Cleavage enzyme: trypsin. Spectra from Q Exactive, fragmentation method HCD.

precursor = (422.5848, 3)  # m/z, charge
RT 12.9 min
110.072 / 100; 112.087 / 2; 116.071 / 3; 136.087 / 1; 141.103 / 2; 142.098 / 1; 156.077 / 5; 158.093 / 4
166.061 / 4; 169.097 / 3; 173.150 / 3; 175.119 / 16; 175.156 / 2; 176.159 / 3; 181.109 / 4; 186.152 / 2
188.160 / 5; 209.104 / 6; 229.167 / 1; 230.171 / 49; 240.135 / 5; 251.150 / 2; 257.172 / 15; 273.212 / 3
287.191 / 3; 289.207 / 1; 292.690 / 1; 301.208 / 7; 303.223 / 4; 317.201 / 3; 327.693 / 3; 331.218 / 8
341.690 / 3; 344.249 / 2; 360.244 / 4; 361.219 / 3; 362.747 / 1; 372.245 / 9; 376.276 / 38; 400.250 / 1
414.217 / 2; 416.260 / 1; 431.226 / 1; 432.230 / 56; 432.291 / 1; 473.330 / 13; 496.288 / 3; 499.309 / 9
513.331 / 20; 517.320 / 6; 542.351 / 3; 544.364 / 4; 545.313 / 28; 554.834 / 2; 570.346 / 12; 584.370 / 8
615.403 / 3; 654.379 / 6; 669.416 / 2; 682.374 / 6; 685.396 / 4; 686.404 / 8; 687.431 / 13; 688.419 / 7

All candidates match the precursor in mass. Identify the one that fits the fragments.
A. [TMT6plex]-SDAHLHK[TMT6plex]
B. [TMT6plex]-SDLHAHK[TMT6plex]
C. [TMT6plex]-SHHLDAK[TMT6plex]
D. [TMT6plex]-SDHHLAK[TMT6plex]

Option B, [TMT6plex]-SDLHAHK[TMT6plex]. Matched b and y fragment ions: 5 for A, 11 for B, 2 for C and 3 for D.

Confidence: 98%
Peak identities:
| m/z | ion |
|---|---|
| 376.276 | y1 +K[TMT6plex] |
| 513.331 | y2 +H |
| 257.172 | y2(2+) |
| 584.370 | y3 +A |
| 292.690 | y3(2+) |
| 361.219 | y4(2+) +H |
| 317.201 | b1 +[TMT6plex]-S |
| 432.230 | b2 +D |
| 545.313 | b3 +L |
| 682.374 | b4 +H |
| 341.690 | b4(2+) |
| 414.217 | b2-H2O |
| 289.207 | a1 |
| 517.320 | a3 |
| 654.379 | a4 |
| 181.109 | internal HA-CO |
| 209.104 | internal HA |
| 251.150 | internal LH |
| 110.072 | imm H |
| 230.171 | tag ion |